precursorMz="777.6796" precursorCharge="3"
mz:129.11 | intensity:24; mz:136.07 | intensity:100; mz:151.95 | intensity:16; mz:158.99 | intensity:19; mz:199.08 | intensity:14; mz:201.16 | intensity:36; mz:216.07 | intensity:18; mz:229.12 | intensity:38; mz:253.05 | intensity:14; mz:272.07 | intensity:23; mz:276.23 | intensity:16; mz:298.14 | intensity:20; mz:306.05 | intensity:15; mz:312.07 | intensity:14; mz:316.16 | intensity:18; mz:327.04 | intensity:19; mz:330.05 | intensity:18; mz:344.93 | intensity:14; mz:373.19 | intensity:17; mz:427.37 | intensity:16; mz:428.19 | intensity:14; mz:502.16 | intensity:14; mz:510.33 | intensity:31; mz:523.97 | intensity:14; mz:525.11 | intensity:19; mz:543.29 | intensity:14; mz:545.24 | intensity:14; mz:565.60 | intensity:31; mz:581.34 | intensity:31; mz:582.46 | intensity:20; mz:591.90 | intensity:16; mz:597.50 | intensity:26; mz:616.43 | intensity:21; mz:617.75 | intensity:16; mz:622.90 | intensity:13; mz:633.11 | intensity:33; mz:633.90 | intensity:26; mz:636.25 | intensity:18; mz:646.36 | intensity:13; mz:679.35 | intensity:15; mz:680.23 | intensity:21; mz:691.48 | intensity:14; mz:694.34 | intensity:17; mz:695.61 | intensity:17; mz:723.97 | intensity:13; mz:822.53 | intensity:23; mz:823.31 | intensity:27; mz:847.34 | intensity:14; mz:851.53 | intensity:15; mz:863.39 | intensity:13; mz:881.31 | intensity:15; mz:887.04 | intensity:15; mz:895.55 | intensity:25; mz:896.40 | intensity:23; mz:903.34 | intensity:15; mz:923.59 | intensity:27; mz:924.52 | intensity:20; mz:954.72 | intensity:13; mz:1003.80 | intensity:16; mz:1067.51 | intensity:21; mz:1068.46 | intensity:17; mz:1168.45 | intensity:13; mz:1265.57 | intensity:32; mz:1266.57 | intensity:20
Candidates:
1) VESAGPGGDS[+79.9663]EPTGSTGALAHTPR (85%)
2) VES[+79.9663]AGPGGDSEPTGSTGALAHTPR (5%)
Precursor mass error: -0.3 ppm
Protein: Histone-lysine N-methyltransferase 2B (Kmt2b, O08550)
Protein's organism: Mus musculus
Order not fixed by the main ion series: V1-E2, A4-E11, G14-S15, G17-A18, P23-R24
Peak assignments (best match): 272.07 = y(2) | 373.19 = y(3) | 510.33 = y(4) | 581.34 = y(5) | 694.34 = y(6) | 822.53 = y(8) | 923.59 = y(9) | 1067.51 = y(11) | 1168.45 = y(12) | 1265.57 = y(13) | 229.12 = b(2) | 316.16 = b(3) | 298.14 = b(3)-H2O | 201.16 = a(2) | 633.11 = b(13)++ or y(13)++ | 924.52 = y(9) M+1 | 1068.46 = y(11) M+1 | 1266.57 = y(13) M+1

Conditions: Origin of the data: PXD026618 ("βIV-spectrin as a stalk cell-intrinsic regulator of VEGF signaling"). The biological source of the sample is Mus musculus. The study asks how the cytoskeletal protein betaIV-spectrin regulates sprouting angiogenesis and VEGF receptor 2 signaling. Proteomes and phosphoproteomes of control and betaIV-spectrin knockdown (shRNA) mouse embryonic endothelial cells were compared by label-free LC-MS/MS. Sample details: material: endothelial cells; extract: phosphopeptide enrichment, TiO2. Spectrometer: Orbitrap Fusion Lumos. MS2 resolution: low (0.5 m/z tolerance).